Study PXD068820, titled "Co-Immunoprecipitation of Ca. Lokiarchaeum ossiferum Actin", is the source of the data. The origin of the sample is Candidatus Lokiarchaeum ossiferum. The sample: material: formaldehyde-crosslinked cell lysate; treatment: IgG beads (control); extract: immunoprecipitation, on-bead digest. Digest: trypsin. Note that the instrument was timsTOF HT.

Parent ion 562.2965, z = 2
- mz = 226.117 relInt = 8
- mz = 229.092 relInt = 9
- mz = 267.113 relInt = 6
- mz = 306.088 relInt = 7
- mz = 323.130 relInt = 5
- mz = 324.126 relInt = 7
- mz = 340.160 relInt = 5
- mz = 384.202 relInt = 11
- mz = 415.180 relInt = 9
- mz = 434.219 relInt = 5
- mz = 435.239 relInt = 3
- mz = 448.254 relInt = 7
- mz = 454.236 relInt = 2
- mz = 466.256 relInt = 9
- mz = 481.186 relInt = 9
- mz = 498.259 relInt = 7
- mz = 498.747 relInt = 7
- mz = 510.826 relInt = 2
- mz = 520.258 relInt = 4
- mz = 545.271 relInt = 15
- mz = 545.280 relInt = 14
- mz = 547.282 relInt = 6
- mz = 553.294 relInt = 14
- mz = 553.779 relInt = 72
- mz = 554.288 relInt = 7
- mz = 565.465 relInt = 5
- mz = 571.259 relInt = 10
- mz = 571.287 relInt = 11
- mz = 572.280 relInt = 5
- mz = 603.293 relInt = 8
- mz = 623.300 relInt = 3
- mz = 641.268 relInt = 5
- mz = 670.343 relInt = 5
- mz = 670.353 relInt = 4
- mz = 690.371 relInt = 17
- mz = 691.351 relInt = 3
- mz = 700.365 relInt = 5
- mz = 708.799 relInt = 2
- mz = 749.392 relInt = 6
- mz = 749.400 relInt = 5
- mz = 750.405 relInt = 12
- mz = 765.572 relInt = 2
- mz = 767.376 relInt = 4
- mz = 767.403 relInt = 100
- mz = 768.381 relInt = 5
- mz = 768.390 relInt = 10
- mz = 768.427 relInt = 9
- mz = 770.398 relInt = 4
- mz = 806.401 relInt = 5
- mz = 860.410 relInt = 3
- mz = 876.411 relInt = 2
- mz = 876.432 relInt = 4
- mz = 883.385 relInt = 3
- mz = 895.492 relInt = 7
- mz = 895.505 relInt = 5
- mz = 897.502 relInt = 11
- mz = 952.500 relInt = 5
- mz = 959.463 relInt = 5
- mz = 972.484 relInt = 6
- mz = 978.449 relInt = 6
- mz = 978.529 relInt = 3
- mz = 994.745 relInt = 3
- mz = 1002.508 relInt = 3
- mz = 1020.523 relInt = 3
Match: NNKPVHDATK - 99%
Modifications: none
Monoisotopic mass: 1122.5782 Da
Precursor mass error: +0.2 ppm
Intensity explained: 49%
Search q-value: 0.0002
Taxon: Candidatus Lokiarchaeum
Neutral mass: 1122.578 Da
Stretches of unproven order: D7-A8, T9-K10
Labelled peaks: 229.092 [b2+] | 340.160 [b3-NH3+] | 384.202 [y7++] | 434.219 [y4+] | 448.254 [y8++] | 454.236 [b4+] | 553.294 [precursor-H2O++] | 553.779 [precursor-NH3++] | 571.287 [y5+] | 670.353 [y6+] | 690.371 [b6+] | 749.392 [y7-H2O+] | 767.403 [y7+] | 876.432 [b8+] | 895.505 [y8+] | 959.463 [b9-H2O+]